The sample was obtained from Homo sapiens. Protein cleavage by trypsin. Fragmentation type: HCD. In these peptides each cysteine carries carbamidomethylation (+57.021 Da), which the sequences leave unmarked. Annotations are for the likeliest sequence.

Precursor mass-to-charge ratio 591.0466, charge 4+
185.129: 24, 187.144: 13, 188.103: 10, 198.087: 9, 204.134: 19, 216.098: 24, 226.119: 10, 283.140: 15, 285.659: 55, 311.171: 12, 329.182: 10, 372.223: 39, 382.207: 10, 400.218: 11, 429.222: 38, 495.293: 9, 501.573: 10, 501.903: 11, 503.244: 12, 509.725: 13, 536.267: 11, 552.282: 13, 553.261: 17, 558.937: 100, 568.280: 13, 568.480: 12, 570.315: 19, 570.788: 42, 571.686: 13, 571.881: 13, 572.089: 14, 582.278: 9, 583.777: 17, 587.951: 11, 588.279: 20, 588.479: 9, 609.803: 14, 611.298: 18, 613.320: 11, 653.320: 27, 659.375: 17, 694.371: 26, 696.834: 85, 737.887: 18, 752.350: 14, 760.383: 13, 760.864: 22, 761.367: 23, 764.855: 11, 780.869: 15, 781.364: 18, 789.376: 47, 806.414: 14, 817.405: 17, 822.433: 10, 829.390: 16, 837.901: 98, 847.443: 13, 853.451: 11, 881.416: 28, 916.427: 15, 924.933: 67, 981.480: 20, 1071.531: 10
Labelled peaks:
847.44,y8
1071.53,y10
536.27,y10++
609.80,y11++
653.32,y12++
696.83,y13++
760.86,y14++
789.38,y15++
837.90,y16++
558.94,y16+++
881.42,y17++
587.95,y17+++
924.93,y18++
981.48,y19++
185.13,b2
400.22,b4
752.35,y14-NH3++
780.87,y15-NH3++
829.39,y16-NH3++
916.43,y18-NH3++
382.21,b4-H2O
495.29,b5-H2O
372.22,a4
188.10,internal-NT-CO
198.09,internal-NT-H2O
216.10,internal-NT
283.14,internal-PGQ
311.17,internal-LNT-H2O
329.18,internal-LNT
429.22,internal-GTRN
761.37,y14++ 13C
781.36,y15-NH3++ 13C
Top hit: ALNTLSSPGQSSFSHGTRNNSAK
Confidence: confident, 99%
Chemical formula: C97H157N33O36; Precursor mass error: +4.4 ppm; From protein: PH-interacting protein (PHIP, Q8WWQ0); Location: 1554-1576; Species: Homo sapiens; Precursor neutral mass: 2360.157 Da; Order taken from the database: A1-L2, N3-T4, S14-H15, G16-K23